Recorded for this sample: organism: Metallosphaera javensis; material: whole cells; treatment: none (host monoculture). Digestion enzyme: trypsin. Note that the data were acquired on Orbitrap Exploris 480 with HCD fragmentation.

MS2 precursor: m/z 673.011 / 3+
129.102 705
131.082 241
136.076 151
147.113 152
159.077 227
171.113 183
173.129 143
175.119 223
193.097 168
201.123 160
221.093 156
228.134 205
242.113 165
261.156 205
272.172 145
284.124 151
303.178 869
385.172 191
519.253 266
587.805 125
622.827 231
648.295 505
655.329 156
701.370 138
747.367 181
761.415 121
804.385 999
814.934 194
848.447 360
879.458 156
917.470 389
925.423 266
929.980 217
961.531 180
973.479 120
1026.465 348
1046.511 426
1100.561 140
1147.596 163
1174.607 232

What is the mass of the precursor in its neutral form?
2016.011 Da, calculated as (m/z − 1.00728) × 3.

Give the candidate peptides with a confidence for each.
1. ASTENLNLKEIGVETDQR	99%

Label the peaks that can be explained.
mz,ion
175.119,y1
303.178,y2
519.253,y4
648.295,y5
747.367,y6
804.385,y7
917.470,y8
1046.511,y9
1174.607,y10
587.805,y10^2+
701.370,y12^2+
814.934,y14^2+
879.458,y15^2+
929.980,y16^2+
159.077,b2
1100.561,b10
242.113,b3-H2O
131.082,a2
171.113,int(IG)
228.134,int(NL)

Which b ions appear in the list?
b2 and b10.